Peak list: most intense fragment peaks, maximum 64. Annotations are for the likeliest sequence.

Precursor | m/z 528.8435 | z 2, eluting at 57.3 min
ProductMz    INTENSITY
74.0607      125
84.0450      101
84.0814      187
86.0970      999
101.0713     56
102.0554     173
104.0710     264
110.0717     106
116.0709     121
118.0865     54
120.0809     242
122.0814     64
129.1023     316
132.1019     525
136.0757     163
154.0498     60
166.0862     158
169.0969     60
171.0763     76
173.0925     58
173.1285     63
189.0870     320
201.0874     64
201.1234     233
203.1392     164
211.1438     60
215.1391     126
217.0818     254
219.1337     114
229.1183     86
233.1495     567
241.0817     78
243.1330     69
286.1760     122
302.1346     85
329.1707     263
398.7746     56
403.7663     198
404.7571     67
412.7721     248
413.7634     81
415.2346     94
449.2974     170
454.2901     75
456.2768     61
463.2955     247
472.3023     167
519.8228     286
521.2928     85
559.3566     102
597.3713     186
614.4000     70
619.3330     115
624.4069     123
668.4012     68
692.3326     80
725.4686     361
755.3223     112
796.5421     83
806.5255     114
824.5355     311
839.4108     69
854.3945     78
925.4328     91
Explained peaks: y(1) +L (132.1019), y(2) +T (233.1495), b(2) +VE (229.1183), b(5) +RLV (597.3713), b(6) +K (725.4686), b(7) +V (824.5355), b(7)++ (412.7721), b(8)++ +T (463.2955), y(2)-H2O (215.1391), b(7)-H2O (806.5255), b(7)-H2O++ (403.7663), b(8)-H2O++ (454.2901), a(2) (201.1234), a(7) (796.5421), Imm-T (74.0607), Imm-E-H2O (84.0450), Imm-K-NH3 (84.0814), Imm-L/I (86.0970), Imm-E (102.0554)
Ranking: {"VERLVKVTL": 0.99}
PTMs: none
Formula: C48H89N13O13
Calculated monoisotopic mass: 1055.6703 Da
Error: +2.0 ppm
Share of listed intensity explained: 48%
Backbone bonds with an ion: 5 of 8
Observed mass: 1055.672 Da
Residues whose order the peaks leave open: V1-E2, R3-V5

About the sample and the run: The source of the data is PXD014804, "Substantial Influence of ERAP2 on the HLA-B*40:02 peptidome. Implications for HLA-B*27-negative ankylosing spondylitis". The sample was obtained from Homo sapiens. The sample: strain: HMy2.C1R transfected with HLA-B*40:02; material: B lymphoblastoid cells; extract: HLA class I-bound peptides (W6/32 immunoaffinity, acid elution). The peptides went into the measurement without being digested by a protease. Mass spectrometer Q Exactive, fragmentation HCD.